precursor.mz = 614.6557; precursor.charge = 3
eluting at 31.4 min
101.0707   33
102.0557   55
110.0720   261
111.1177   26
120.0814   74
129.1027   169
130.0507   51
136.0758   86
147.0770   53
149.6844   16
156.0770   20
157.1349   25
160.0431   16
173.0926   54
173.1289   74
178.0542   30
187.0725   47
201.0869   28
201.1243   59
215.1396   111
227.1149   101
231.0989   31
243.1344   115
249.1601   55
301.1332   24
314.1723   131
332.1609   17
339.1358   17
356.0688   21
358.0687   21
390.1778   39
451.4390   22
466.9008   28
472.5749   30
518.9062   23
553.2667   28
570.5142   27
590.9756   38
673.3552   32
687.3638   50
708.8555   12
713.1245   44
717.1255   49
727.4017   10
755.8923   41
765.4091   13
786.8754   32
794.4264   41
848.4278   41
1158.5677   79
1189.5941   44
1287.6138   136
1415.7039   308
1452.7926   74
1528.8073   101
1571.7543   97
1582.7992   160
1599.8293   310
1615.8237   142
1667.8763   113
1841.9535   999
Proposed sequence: LEALKENGGARLAEYHA
Certainty: 0.90
Elemental formula: C80H128N24O26
Theoretical neutral mass: 1840.9432 Da
Precursor error: +1.1 ppm
Share of listed intensity explained: 64%
Bonds covered: 7 of 16
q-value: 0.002
Species: Homo sapiens
Neutral mass: 1840.945 Da
Residues the ladder does not order: L1-E2, N7-E14, H16-A17
Matched peaks:
101.0707   33 ?
102.0557   55 imm. E
110.0720   261 imm. H
111.1177   26 ?
120.0814   74 ?
129.1027   169 ?
130.0507   51 ?
136.0758   86 imm. Y
147.0770   53 ?
149.6844   16 ?
156.0770   20 ?
157.1349   25 ?
160.0431   16 ?
173.0926   54 internal EA-CO
173.1289   74 ?
178.0542   30 ?
187.0725   47 ?
201.0869   28 internal EA
201.1243   59 ?
215.1396   111 a2
227.1149   101 y2
231.0989   31 ?
243.1344   115 b2
249.1601   55 ?
301.1332   24 internal YH
314.1723   131 b3
332.1609   17 ?
339.1358   17 ?
356.0688   21 ?
358.0687   21 ?
390.1778   39 y3
451.4390   22 ?
466.9008   28 ?
472.5749   30 ?
518.9062   23 ?
553.2667   28 ?
570.5142   27 ?
590.9756   38 ?
673.3552   32 ?
687.3638   50 ?
708.8555   12 ?
713.1245   44 ?
717.1255   49 ?
727.4017   10 ?
755.8923   41 y14-H2O(2+)
765.4091   13 ?
786.8754   32 ?
794.4264   41 ?
848.4278   41 ?
1158.5677   79 y11
1189.5941   44 ?
1287.6138   136 y12
1415.7039   308 y13
1452.7926   74 b14
1528.8073   101 y14
1571.7543   97 ?
1582.7992   160 y15-NH3
1599.8293   310 y15
1615.8237   142 ?
1667.8763   113 ?
1841.9535   999 precursor

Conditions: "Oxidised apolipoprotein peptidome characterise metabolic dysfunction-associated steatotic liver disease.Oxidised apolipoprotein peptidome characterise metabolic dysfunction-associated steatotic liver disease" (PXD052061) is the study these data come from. The sample material stems from Homo sapiens. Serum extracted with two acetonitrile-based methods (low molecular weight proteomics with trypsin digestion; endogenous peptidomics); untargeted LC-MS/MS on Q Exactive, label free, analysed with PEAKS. Conditions of this sample: material: serum. Proteolytic digestion was not part of the sample preparation. The data come from Q Exactive.